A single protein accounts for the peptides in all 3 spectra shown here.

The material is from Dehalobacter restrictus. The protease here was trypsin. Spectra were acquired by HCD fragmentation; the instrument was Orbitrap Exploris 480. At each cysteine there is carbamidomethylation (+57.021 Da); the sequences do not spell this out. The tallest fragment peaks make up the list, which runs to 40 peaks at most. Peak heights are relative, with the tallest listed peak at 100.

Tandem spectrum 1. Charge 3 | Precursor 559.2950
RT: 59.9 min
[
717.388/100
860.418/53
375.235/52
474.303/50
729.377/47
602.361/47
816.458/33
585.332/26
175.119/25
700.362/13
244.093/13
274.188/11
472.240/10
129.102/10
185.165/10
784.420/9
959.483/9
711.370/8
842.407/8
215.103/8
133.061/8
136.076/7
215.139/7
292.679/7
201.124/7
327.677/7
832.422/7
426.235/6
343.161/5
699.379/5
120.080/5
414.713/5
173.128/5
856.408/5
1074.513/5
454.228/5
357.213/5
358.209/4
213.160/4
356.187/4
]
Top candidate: KLDDLSGMVDQVTVR
Match probability: 0.99
Runners-up: n/a
What each peak is: {"LS-CO internal": 173.128, "y1": 175.119, "LS internal": 201.124, "VD internal": 215.103, "DQ internal": 244.093, "y2": 274.188, "y5-H2O++": 292.679, "b6-H2O++": 327.677, "VDQ internal": 343.161, "b7-H2O++": 356.187, "b3": 357.213, "y3-NH3": 358.209, "y3": 375.235, "b4-H2O": 454.228, "b4": 472.240, "y4": 474.303, "y5": 602.361, "y6-H2O": 699.379, "y6-NH3": 700.362, "b7-H2O": 711.370, "y6": 717.388, "b7": 729.377, "y7": 816.458, "a8": 832.422, "b8-H2O": 842.407, "b8": 860.418, "b9": 959.483, "b10": 1074.513}

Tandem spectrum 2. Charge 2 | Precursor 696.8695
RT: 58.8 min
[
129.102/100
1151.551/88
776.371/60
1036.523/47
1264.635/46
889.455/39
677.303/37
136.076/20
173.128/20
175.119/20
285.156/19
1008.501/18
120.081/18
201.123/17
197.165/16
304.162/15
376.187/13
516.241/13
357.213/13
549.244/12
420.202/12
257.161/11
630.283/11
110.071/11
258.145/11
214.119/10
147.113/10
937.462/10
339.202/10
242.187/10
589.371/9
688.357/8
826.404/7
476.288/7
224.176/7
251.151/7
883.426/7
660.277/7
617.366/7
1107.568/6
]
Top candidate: KLDFLVQEMNR
Match probability: 0.99
Runners-up: n/a
What each peak is: {"imm F": 120.081, "y1": 175.119, "b2-H2O": 224.176, "b2": 242.187, "b3-H2O": 339.202, "b3": 357.213, "LDF internal": 376.187, "y3": 420.202, "y4": 549.244, "a5": 589.371, "b5": 617.366, "y5-NH3": 660.277, "y5": 677.303, "p-NH3++": 688.357, "y6": 776.371, "y7": 889.455, "y8": 1036.523, "y9": 1151.551, "y10": 1264.635}
Another precursor seems to contribute: VGGAVATAFDQIDK (2+), giving y1 147.113, b3 214.119, b4 285.156, y8 937.462, y9 1008.501, y10 1107.568

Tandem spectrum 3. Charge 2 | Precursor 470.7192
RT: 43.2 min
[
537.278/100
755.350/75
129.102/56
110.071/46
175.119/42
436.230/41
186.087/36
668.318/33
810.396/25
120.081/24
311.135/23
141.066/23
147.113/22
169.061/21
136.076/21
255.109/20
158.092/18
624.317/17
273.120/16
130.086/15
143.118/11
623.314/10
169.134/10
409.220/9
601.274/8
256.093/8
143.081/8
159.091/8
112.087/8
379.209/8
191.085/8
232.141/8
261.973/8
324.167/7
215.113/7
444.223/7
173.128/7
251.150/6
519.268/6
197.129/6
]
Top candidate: ANSMTGFGR
Match probability: 0.99
Runners-up: n/a
What each peak is: {"imm R-NH3": 112.087, "imm F": 120.081, "a2": 158.092, "b2-NH3": 169.061, "y1": 175.119, "b2": 186.087, "y2-NH3": 215.113, "y2": 232.141, "b3-H2O": 255.109, "b3-NH3": 256.093, "b3": 273.120, "y3": 379.209, "y4": 436.230, "y5-H2O": 519.268, "y5": 537.278, "y6": 668.318, "y7": 755.350}

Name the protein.
YicC family protein (GQ588_11175, A0A857DM09).

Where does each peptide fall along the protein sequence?
ANSMTGFGR (2-10), KLDDLSGMVDQVTVR (162-176), KLDFLVQEMNR (246-256).

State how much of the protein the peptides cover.
covered=35; length=292 residues; coverage=12%